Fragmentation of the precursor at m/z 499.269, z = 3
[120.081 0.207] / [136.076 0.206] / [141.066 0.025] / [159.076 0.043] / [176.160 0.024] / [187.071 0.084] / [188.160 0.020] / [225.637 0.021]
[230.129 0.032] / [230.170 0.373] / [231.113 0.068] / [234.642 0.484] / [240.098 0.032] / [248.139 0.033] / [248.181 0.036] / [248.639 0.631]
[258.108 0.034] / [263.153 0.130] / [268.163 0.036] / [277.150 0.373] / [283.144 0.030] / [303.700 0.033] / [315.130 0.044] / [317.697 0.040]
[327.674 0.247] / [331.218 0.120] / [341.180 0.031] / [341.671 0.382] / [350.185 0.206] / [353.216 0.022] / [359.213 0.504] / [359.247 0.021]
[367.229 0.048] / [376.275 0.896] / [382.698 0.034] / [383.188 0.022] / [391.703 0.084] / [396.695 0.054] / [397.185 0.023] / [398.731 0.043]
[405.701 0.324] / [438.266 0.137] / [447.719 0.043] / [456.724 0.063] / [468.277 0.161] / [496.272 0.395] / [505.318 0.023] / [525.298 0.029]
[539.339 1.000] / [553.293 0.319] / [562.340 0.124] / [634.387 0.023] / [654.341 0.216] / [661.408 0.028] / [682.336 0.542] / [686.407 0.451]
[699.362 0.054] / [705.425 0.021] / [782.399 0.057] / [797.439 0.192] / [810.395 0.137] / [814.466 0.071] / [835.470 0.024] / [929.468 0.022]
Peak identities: F immonium = 120.08, Y immonium = 136.08, internal GE-CO = 159.08, internal GE = 187.07, whole tag = 230.17, internal EQ-H2O = 240.10, b2^2 = 248.64, internal EQ = 258.11, b3^2 = 277.15, internal GEQ = 315.13, a1 = 331.22, b4^2 = 341.67, b1 = 359.21, y1-NH3 = 359.25, y1 = 376.28, b5-H2O^2 = 396.70, b5-NH3^2 = 397.19, b5^2 = 405.70, a2 = 468.28, b2 = 496.27, a3 = 525.30, y2 = 539.34, b3 = 553.29, a4 = 654.34, b4 = 682.34, y3 = 686.41, a5 = 782.40, y4-NH3 = 797.44, b5 = 810.40, y4 = 814.47
Putative peptide: [TMT6plex]-EHGEQFYK[TMT6plex], confident, 99%
PTMs: a TMT 6/10/11-plex tag on the N-terminus and a TMT 6/10/11-plex tag on K8
Elemental formula: C63[13C]8H104N14[15N]2O19
Intensity explained: 77%
Bond coverage: 7 of 7
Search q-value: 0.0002
From protein: Nucleoprotein TPR (Mgtor, A1Z8P9)
Precursor neutral mass: 1494.785 Da
Order not shown by the fragments: none
Looks chimeric with: [TMT6plex]-HAPVAEVGEK[TMT6plex] [z=3] - b2 = 438.27, y2 = 505.32, y3 = 562.34, b4 = 634.39, y4 = 661.41, b5 = 705.43

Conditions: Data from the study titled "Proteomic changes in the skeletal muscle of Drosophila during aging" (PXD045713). Origin (species): Drosophila melanogaster. Sample conditions: run type: fraction series; strain: w1118; material: thorax (skeletal muscle), male; mixed conditions: age 1 week and 8 weeks; fraction: 8. Digestion protease: trypsin. Peptides were fragmented with HCD and the spectra were recorded on Orbitrap Fusion.